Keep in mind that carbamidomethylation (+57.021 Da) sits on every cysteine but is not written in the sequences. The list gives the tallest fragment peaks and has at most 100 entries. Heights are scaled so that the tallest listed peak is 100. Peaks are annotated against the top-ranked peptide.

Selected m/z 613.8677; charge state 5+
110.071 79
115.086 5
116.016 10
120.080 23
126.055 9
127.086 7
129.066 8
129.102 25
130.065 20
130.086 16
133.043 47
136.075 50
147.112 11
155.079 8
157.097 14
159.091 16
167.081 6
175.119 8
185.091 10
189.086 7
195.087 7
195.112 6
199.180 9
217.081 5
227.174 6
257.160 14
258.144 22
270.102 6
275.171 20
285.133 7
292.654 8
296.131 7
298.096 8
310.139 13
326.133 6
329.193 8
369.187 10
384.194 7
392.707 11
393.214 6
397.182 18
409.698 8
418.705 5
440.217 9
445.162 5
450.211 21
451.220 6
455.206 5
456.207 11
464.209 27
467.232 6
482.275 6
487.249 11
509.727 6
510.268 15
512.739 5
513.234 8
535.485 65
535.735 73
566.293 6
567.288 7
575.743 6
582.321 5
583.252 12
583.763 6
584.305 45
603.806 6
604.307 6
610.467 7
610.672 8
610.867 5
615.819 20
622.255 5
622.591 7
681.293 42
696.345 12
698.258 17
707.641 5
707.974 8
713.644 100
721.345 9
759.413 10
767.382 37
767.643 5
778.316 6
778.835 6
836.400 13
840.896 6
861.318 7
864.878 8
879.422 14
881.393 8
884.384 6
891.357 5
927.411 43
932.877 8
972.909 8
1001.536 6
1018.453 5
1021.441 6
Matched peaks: 147.112 y1; 275.171 y2; 487.249 y4; 584.305 y5; 292.654 y5^2; 881.393 y7; 1018.453 y8; 509.727 y8^2; 864.878 y14^2; 972.909 y16^2; 1021.441 y17^2; 681.293 y17^3; 713.644 y18^3; 397.182 b4; 510.268 b5; 696.345 b6; 767.382 b7; 384.194 b7^2; 927.411 b8; 464.209 b8^2; 512.739 b9^2; 129.102 y1-H2O; 130.086 y1-NH3; 257.160 y2-H2O; 258.144 y2-NH3; 566.293 y5-H2O; 185.091 b2-H2O; 455.206 b8-H2O^2; 369.187 a4; 610.467 p-NH3^5; 189.086 int(SE-CO); 195.087 int(GH); 195.112 int(PP); 217.081 int(SE); 270.102 int(HC-CO); 285.133 int(FH); 298.096 int(HC); 310.139 int(PPD); 445.162 int(FHC); 110.071 immonium H; 120.080 immonium F; 133.043 immonium C(cam); 136.075 immonium Y; 159.091 immonium W; 610.672 p-NH3^5 isotope; 610.867 p-NH3^5 2nd isotope
Hits:
#1 TTGHIWACPPSEGDDYIFHCHPPDQK [99%]
Modifications: only the fixed ones
Molecular formula: C135H189N37O42S2
Mass error: -6.9 ppm
Intensity explained: 60%
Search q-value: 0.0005
From protein: Histone acetyltransferase p300 (EP300, Q09472)
Observed mass: 3064.302 Da
Cleavage: one end was not made by the enzyme

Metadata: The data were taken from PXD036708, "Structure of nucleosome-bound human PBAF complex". Organism(s): Homo sapiens. Sample conditions: strain: Expi293F; material: purified recombinant PBAF complex bound to acetylated nucleosome; treatment: DSS cross-linking with ADP-BeF3. Proteins were subjected to digestion with trypsin. The fragmentation method was HCD, and the measurements were made on Q Exactive.